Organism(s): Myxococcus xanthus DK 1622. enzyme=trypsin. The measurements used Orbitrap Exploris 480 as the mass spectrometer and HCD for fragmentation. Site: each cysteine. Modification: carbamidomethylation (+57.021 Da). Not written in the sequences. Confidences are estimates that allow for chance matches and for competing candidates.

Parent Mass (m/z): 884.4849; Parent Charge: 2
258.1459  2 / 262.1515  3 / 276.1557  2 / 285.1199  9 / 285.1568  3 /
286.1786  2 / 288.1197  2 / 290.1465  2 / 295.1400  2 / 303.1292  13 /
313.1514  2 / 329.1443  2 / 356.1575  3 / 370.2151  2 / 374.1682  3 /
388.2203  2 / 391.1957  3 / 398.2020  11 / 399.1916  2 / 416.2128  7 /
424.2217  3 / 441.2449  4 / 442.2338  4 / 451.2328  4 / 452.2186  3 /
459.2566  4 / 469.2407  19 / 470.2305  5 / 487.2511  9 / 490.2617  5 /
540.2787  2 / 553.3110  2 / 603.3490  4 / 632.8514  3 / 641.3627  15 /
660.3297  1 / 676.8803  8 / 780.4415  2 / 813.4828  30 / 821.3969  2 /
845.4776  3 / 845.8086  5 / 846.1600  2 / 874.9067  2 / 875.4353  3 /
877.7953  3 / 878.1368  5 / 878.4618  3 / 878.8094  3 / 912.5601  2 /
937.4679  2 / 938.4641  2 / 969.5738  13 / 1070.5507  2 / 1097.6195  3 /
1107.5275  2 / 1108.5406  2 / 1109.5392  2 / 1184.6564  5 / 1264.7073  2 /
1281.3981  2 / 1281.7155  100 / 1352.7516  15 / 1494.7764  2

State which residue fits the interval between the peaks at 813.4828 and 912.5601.
The gap amounts to 99.0773; the matching residue is valine (V) at residue mass 99.0684.

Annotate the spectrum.
1281.72: y(12) | 813.48: y(7) | 469.24: b(5)-H2O | 1352.75: y(13) | 641.36: y(12)²⁺ | 303.13: b(3) | 969.57: y(9) | 398.20: b(4)-H2O | 285.12: b(3)-H2O | 487.25: b(5) | 676.88: y(13)²⁺ | 416.21: b(4) | 470.23: b(5)-NH3 | 1184.66: y(11) | 490.26: y(4) | 603.35: y(5) | 459.26: a(5) | 262.15: y(2) | 1097.62: y(10) | 391.20: y(3) | 285.16: internal QGV | 632.85: y(12)-NH3²⁺ | 374.17: y(3)-NH3 | 388.22: a(4) | 313.15: internal PSQ | 399.19: b(4)-NH3 | 286.18: internal TLA | 938.46: b(10)-NH3 | 912.56: y(8) | 295.14: internal PSQ-H2O | 937.47: b(10)-H2O

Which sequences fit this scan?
{"SNTLAPSQGVPIIVESR": "firm, 99%"}

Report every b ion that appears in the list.
b3, b4 and b5.

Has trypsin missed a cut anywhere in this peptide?
Missed sites: 0.

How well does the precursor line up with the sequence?
The computed m/z is 884.4836; the error is therefore +1.5 ppm.